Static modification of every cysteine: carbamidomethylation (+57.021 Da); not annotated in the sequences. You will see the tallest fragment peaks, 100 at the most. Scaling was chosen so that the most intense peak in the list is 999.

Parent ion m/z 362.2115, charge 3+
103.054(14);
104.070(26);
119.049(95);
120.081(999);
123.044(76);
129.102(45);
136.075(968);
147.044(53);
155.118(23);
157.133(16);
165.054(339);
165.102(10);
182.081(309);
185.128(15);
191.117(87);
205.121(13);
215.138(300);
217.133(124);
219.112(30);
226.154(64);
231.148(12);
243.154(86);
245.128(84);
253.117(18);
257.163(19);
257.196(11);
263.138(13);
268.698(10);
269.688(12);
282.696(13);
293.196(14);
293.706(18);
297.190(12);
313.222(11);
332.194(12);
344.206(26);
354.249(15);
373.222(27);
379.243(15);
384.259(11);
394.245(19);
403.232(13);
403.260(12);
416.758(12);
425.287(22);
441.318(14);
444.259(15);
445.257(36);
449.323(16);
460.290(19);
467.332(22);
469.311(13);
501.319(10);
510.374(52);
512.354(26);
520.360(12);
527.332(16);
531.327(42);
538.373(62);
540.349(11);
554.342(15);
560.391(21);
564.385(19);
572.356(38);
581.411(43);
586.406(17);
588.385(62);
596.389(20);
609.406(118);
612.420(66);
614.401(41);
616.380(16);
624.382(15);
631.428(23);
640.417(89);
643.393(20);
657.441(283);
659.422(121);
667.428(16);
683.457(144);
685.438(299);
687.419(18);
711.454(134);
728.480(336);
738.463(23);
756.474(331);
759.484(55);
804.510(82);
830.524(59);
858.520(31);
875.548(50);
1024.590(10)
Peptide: FPKKLAFAY
Estimated probability: 99%
Lower-ranked matches: nothing close
Formula: C56H81N11O11; Calculated mass: 1083.6117 Da; Mass error: +0.9 ppm; Explained intensity: 51%; Precursor neutral mass: 1083.613 Da; Stretches of unproven order: F1-P2
What each peak is: 120.081 -> immonium F, 136.075 -> immonium Y, 182.081 -> y1, 685.438 -> b6, 657.441 -> a6, 217.133 -> a2, 191.117 -> AF-CO internal, 245.128 -> b2, 226.154 -> PK internal, 538.373 -> PKKLA internal, 614.401 -> b5, 219.112 -> AF internal, 373.222 -> b3, 467.332 -> PKKL internal, 596.389 -> b5-H2O, 460.290 -> KLAF internal, 253.117 -> y2, 586.406 -> a5, 157.133 -> LA-CO internal, 667.428 -> b6-H2O, 354.249 -> PKK internal, 185.128 -> LA internal, 441.318 -> KKLA internal, 403.232 -> LAFA internal, 332.194 -> LAF internal, 416.758 -> b7²⁺, 313.222 -> KLA internal, 257.196 -> KK internal, 501.319 -> b4

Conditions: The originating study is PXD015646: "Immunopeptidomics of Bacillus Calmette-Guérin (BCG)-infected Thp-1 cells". Sample preparation did not include digestion with a protease. The peptides were measured on Orbitrap Fusion Lumos.